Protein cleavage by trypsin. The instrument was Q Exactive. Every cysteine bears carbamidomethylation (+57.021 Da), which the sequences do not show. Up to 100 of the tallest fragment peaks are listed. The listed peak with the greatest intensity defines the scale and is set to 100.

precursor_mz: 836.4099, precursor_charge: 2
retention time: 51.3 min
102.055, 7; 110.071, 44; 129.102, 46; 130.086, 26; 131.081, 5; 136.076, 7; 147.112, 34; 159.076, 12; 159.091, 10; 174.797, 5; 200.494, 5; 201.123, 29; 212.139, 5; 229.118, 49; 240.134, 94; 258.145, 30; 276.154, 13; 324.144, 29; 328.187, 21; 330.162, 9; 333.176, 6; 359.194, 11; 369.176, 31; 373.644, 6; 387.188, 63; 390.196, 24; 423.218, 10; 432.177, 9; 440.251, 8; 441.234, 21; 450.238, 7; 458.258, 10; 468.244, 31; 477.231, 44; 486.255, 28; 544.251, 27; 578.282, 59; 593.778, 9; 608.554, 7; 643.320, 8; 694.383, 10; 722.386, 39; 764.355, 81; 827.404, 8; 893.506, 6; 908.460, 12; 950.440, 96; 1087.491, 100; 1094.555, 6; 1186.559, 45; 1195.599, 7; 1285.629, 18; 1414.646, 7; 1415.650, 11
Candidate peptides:
- GTVEVVHWWTSGGEK	99%
PTMs: none; Elemental formula: C76H110N20O23; Precursor mass error: -0.0 ppm; Backbone bonds with an ion: 13 of 14; Observed mass: 1670.805 Da; Stretches of unproven order: G1-T2
Peak assignments:
102.055 imm. E
110.071 imm. H
129.102 y1-H2O
130.086 y1-NH3
131.081 a2
147.112 y1
159.076 b2
159.091 imm. W
201.123 int. TV
229.118 int. VE
240.134 b3-H2O
258.145 b3
276.154 y2
324.144 int. HW
328.187 int. VEV
333.176 y3
359.194 a4
369.176 b4-H2O
387.188 b4
390.196 y4
458.258 a5
468.244 b5-H2O
477.231 y5
486.255 b5
544.251 y9^2
578.282 y6
593.778 y10^2
643.320 y11^2
694.383 a7
722.386 b7
764.355 y7
827.404 parent-H2O^2
908.460 b8
950.440 y8
1087.491 y9
1186.559 y10
1195.599 b10
1285.629 y11